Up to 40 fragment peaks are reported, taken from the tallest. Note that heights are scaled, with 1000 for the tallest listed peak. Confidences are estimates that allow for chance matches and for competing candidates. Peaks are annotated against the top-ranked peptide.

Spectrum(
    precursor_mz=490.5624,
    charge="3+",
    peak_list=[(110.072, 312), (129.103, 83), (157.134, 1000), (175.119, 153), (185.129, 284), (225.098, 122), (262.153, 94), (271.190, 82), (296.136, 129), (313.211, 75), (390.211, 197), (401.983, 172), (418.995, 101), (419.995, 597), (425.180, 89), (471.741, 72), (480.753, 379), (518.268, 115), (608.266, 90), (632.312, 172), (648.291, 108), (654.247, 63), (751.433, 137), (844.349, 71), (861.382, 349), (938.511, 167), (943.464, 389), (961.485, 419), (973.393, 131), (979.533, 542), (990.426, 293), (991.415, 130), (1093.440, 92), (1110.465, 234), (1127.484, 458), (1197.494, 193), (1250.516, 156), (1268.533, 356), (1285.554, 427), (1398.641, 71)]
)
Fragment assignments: 175.119 y1+ | 262.153 y2+ | 390.211 y3+ | 518.268 y4+ | 632.312 y5+ | 861.382 y7+ | 990.426 y8+ | 1127.484 y9+ | 1285.554 y11+ | 1398.641 y12+ | 185.129 b2+ | 648.291 b12++ | 844.349 y7-NH3+ | 973.393 y8-NH3+ | 1110.465 y9-NH3+ | 1197.494 y10-NH3+ | 1268.533 y11-NH3+ | 157.134 a2+ | 225.098 int SH | 296.136 int ASH | 425.180 int ASHE | 110.072 H immonium
Interpretation: ALASHENDNQQSR
Estimated confidence: 0.55
Other contenders: AIASHENDNQQSR (prob. 0.45)
These differ only by I and L, which have the same mass.
Neutral mass: 1468.665 Da

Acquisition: Sample source (organism): Enterobacter cloacae. Sample conditions: strain: ATCC 23355; material: cell lysate; extract: streptavidin enrichment of click-labelled proteins. Protein cleavage by trypsin. Spectra from Q Exactive Plus. The software merged each recognised isotope cluster into one peak at charge 1.